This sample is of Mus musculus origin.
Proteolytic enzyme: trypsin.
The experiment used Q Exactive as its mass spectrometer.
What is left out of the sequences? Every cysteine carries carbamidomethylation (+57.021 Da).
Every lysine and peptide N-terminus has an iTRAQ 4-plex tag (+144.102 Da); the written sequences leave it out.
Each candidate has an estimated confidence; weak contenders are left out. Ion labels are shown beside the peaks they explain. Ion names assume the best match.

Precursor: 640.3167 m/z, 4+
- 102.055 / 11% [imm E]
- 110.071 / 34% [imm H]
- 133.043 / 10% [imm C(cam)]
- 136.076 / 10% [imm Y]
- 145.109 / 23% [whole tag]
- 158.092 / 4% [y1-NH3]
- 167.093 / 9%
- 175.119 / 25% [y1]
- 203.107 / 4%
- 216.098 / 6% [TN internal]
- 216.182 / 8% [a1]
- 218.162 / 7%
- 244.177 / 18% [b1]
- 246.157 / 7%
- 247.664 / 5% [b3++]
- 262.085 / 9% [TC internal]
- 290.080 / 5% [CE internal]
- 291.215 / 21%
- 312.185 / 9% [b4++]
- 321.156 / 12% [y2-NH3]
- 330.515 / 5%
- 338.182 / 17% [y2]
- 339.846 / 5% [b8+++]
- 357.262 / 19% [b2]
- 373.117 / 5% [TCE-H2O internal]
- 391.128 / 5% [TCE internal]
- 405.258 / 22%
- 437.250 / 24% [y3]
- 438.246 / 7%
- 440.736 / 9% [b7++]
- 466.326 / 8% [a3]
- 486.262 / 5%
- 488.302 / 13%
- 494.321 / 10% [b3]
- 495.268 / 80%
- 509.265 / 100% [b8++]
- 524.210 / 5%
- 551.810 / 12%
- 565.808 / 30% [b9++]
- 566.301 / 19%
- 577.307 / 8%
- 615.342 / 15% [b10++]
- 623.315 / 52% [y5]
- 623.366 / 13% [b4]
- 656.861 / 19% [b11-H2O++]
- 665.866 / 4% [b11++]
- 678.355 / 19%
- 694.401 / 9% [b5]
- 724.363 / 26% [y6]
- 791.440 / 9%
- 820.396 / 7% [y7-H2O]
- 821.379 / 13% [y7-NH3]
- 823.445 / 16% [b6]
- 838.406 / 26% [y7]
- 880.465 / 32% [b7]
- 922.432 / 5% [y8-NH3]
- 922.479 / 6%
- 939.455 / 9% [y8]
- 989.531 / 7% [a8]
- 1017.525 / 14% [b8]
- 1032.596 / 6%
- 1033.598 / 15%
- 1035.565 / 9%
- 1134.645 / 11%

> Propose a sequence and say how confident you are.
{"VLHEAEGHIVTCETNTGEVYR": 0.99}

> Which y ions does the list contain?
y1, y2, y3, y5, y6, y7 and y8.